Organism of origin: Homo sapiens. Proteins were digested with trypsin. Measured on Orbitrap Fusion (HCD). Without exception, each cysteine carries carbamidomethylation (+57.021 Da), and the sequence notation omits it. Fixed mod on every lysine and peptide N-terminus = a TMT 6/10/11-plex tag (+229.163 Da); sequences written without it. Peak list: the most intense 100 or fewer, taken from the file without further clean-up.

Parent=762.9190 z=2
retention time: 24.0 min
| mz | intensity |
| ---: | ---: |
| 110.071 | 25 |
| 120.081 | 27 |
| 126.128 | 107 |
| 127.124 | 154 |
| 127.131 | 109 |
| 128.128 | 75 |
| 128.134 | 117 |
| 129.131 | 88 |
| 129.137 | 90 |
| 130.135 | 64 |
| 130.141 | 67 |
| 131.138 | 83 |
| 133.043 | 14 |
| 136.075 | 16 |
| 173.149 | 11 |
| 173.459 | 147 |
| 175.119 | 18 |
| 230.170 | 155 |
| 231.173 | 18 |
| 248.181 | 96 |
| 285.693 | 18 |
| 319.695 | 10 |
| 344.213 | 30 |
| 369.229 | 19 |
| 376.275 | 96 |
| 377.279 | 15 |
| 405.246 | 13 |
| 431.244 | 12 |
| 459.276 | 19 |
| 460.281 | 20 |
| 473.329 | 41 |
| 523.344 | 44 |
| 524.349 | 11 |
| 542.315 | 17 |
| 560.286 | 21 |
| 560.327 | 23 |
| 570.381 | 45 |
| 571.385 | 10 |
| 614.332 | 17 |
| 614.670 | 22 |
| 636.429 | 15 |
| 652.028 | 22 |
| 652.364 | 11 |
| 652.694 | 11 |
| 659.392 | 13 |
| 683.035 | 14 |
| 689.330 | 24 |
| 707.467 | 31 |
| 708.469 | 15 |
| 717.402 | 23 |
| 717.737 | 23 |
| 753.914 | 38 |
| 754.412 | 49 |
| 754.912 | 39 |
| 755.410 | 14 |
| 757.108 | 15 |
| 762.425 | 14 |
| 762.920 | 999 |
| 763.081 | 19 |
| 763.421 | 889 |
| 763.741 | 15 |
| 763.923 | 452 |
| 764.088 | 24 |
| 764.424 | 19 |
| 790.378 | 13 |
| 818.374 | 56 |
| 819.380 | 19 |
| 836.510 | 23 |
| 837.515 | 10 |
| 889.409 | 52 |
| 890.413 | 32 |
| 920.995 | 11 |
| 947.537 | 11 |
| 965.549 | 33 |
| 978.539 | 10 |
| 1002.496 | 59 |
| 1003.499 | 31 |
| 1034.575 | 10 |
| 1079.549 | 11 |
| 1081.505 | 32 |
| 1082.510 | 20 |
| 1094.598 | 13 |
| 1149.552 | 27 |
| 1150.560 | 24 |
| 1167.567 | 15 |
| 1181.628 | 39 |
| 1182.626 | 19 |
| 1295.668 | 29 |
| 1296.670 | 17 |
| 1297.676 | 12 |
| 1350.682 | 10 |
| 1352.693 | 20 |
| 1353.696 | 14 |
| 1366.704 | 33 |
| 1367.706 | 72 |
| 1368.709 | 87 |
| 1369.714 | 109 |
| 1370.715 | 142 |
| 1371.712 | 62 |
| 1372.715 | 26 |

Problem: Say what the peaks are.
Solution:
imm. F	120.08
reporter	126.13
reporter	127.12
reporter	127.13
reporter	128.13
reporter	128.13
reporter	129.13
reporter	129.14
reporter	130.14
reporter	130.14
reporter	131.14
cleaved tag	230.17
cleaved tag M+1	231.17
b1	344.21
y1	376.28
y1 M+1	377.28
b2	431.24
y2	523.34
y2 M+1	524.35
b3	560.29
y3	636.43
b4	689.33
y4	707.47
y4 M+1	708.47
precursor-H2O++	753.91
precursor-NH3++	754.41
precursor-NH3++ M+1	754.91
precursor-NH3++ M+2	755.41
precursor++	762.92
precursor++ M+1	763.42
precursor++ M+2	763.92
precursor++ M+3	764.42
a5	790.38
b5	818.37
b5 M+1	819.38
y5	836.51
y5 M+1	837.52
b6	889.41
b6 M+1	890.41
y6-H2O	947.54
y6	965.55
b7	1002.50
b7 M+1	1003.50
y7	1094.60
b8	1149.55
b8 M+1	1150.56
y8	1181.63
y8 M+1	1182.63

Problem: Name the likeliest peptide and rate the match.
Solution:
* NSEEEALFK (99%)